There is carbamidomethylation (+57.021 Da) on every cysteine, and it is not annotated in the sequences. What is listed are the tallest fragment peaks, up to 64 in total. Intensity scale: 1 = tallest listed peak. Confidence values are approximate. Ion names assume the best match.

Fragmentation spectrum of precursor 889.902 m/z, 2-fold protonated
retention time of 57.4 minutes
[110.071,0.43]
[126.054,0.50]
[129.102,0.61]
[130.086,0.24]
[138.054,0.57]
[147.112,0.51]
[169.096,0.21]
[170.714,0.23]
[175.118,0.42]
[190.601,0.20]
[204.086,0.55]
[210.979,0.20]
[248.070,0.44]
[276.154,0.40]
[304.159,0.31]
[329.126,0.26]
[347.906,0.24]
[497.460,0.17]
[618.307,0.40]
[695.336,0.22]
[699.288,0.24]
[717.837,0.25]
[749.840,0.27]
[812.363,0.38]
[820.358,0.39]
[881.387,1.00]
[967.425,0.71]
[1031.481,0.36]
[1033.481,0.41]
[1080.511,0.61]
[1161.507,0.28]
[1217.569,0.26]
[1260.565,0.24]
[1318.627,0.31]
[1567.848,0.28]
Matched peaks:
mz,ion
147.112,y1 +K
276.154,y2 +E
618.307,y5 +VNE
820.358,y7 +SD
967.425,y8 +F
1080.511,y9 +L
1217.569,y10 +H
1318.627,y11 +T
248.070,b2 +CS
699.288,b6
812.363,b7 +L
1161.507,b10 +FSD
1260.565,b11 +V
129.102,y1-H2O
130.086,y1-NH3
329.126,b3-H2O
881.387,precursor-NH3++
110.071,immonium H
Best match: CSVNTHLFSDVNEEK (secure, 99%)
Molecular formula: C74H115N21O28S
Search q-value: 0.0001
Observed mass: 1777.789 Da
Order taken from the database: C1-S2, V3-N4, S9-D10, N12-E13

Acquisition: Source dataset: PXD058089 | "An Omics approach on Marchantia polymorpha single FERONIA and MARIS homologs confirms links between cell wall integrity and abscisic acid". Sample origin: Marchantia polymorpha. Thalli with rhizoids ground, urea/DTT extraction, chloroform-methanol precipitation, trypsin digest; pooled library SCX StageTip fractionation; EASY-nLC 1200 C18 nanoLC, Q Exactive Plus, data-dependent Top15 HCD. The sample: run type: fraction series; material: thallus with rhizoids; pooled conditions: Tak-1, Tak-2, Mpfer-1, Mpmri-1; extract: strong cation exchange fractionation; fraction: SCX fraction 8. enzyme=trypsin. Fragmentation was carried out by HCD, with Q Exactive Plus as the instrument.